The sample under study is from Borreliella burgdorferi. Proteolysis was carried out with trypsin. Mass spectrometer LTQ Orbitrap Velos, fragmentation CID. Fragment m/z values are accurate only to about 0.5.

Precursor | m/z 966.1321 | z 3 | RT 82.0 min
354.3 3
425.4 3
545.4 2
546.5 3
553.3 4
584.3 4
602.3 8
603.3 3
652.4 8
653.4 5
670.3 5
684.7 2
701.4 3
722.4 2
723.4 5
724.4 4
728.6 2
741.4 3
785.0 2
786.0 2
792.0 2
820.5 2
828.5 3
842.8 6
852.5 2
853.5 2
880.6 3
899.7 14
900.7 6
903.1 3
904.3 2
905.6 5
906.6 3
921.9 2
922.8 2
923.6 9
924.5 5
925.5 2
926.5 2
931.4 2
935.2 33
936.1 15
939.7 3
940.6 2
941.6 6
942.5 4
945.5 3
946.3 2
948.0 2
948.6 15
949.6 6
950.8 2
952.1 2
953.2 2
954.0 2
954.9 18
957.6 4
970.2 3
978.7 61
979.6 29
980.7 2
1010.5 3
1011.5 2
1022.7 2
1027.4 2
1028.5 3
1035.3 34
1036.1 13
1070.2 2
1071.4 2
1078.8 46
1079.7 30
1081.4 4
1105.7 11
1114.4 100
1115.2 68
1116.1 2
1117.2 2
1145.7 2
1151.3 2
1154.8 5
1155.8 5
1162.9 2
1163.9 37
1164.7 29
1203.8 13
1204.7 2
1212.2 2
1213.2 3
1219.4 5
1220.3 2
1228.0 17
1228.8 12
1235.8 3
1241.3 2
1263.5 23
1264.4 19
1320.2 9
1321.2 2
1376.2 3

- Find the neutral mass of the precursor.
  2895.374 Da, the result of (m/z minus 1.00728) times 3.

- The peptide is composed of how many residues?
  Residues: 27.

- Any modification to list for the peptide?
  No, nothing to report.

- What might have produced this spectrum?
  EEIAQVASISANNDSYIGEKIAEAMDK
Chance of being right: 0.99
Other candidates: none in contention

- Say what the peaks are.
  b5-H2O	553.3
b6	670.3
b7-H2O	723.4
b7	741.4
b8	828.5
y16^2	899.7
y8	905.6
y8 isotope	906.6
y17^2	935.2
b9	941.6
b9 isotope	942.5
y18^2	978.7
b10-H2O	1010.5
b10	1028.5
y19^2	1035.3
y20^2	1078.8
y21^2	1114.4
y22^2	1163.9
y23^2	1228.0
y24^2	1263.5

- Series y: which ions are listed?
  y8, y16, y17, y18, y19, y20, y21, y22, y23 and y24.

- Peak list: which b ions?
  b6, b7, b8, b9 and b10.

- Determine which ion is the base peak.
  The ion observed at m/z 1114.4 is y21^2. It represents the last 21 residues (ASISANNDSYIGEKIAEAMDK), charge 2+.

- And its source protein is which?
  Chaperonin GroEL (groEL, P0C923), residues 141 to 167.